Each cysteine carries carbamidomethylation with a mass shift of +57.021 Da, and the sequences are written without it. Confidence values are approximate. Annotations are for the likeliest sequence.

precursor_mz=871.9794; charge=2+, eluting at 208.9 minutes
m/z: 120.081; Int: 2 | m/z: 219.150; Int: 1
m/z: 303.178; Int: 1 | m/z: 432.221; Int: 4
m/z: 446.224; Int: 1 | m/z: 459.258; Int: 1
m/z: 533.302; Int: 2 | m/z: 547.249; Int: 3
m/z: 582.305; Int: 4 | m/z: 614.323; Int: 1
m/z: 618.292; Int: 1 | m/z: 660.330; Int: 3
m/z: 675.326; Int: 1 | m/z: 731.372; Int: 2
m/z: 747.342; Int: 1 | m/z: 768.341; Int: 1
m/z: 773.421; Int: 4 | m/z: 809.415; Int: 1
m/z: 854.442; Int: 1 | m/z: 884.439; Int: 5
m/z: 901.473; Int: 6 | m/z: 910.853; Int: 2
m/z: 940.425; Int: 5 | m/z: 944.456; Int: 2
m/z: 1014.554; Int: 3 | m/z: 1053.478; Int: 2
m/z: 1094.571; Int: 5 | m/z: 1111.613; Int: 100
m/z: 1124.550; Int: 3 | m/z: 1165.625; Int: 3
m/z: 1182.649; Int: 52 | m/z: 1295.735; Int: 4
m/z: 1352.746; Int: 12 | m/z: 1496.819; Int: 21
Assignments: 303.178 is y2 +QR | 432.221 is y3 +E | 547.249 is y4 +D | 660.330 is y5 +L | 773.421 is y6 +L | 901.473 is y7 +Q | 1014.554 is y8 +I | 1111.613 is y9 +P | 1182.649 is y10 +A | 1295.735 is y11 +I | 1352.746 is y12 +G | 1496.819 is y14 +GS | 884.439 is y7-17 | 1165.625 is y10-17 | 614.323 is b7-18 | 219.150 is a2 | 120.081 is imm. F
First choice: FVGSGIAPIQLLDEQR
Confidence: very high
Mods: none
Molecular formula: C78H127N21O24
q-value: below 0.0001
Residues the ladder does not order: F1-V2, G3-S4, Q15-R16

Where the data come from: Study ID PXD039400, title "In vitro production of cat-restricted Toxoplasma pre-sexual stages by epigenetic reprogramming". Species listed for the study: Homo sapiens and Toxoplasma gondii RH. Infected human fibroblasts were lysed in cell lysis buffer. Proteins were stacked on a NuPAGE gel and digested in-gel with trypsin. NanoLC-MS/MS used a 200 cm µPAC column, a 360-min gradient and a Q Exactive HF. Recorded for this sample: strain: RH AP2XII-1 mAID / AP2XI-2 mAID; material: infected human foreskin fibroblast cells; genotype: AP2XII-1 and AP2XI-2 conditional double knockdown (auxin-inducible degron); treatment: indole-3-acetic acid (AP2 depletion); time: 48 h; medium: DMEM with 10% fetal bovine serum. Enzyme used for proteolysis: trypsin. Acquired on Q Exactive HF.